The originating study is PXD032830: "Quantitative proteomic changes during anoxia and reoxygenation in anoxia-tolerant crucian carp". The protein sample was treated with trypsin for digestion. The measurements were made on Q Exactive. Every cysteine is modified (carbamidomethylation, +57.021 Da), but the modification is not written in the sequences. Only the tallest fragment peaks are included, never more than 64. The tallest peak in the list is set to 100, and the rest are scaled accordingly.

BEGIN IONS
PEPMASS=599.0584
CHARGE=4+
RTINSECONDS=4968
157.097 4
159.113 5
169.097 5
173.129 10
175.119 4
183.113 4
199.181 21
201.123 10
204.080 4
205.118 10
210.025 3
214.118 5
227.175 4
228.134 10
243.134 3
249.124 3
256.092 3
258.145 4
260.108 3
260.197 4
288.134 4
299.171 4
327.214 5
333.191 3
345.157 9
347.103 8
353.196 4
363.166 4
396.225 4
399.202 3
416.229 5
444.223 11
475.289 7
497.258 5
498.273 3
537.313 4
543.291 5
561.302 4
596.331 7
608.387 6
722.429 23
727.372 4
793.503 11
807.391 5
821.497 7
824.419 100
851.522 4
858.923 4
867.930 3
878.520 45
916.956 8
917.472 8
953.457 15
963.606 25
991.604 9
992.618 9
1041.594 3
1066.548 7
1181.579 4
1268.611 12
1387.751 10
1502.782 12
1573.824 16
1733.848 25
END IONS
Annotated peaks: y2 260.20; y4 475.29; y12 1387.75; y13 1502.78; y14 1573.82; y15 1733.85; y16 2+ 916.96; y19 3+ 727.37; b2 157.10; b3 214.12; b6 561.30; y15-NH3 2+ 858.92; b5-H2O 444.22; b6-H2O 543.29; internal CAD 347.10; internal GGFT 363.17
Leading candidate: VGGFTVVCADAEEAKRVESQLK (highly likely, 90%)
Modifications: only the fixed ones | Elemental formula: C102H169N29O35S | Precursor mass error: -0.5 ppm | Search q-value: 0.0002 | Precursor neutral mass: 2392.204 Da